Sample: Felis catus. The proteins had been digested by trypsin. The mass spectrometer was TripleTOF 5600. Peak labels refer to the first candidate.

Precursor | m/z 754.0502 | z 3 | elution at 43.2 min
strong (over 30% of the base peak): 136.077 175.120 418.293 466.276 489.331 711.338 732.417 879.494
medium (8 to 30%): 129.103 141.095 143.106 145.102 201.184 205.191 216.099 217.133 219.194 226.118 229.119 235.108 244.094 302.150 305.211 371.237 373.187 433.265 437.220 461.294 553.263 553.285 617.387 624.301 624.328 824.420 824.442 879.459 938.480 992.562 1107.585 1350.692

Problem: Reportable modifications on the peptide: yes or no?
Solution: Yes, the peptide bears an iTRAQ 8-plex tag on the N-terminus.

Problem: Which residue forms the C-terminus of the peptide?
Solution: Arginine, R.

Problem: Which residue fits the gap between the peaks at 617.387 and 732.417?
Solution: The gap comes to 115.030. The residue that fits is aspartate (D), residue mass 115.027.

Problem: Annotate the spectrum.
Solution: y1 (175.120) | y4 (553.263) | y5 (624.301) | y6 (711.338) | y7 (824.420) | y8 (938.480) | b1 (418.293) | b2 (489.331) | b3 (617.387) | b4 (732.417) | b5 (879.494) | b6 (992.562) | b7 (1107.585) | y3-NH3 (373.187) | internal-AY (235.108) | Imm-Y (136.077) | tag ion (305.211)

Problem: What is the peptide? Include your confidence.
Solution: [+304.2054]-LAQDFLDSQNLSAYNTR (0.99)

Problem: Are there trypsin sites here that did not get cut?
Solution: Count: 0.

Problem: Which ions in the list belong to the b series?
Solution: b1, b2, b3, b4, b5, b6 and b7.

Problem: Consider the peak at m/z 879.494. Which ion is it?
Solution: That peak, m/z 879.494, is b5: the first 5 residues (LAQDF), charge 1+.

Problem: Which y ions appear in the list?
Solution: y1, y4, y5, y6, y7 and y8.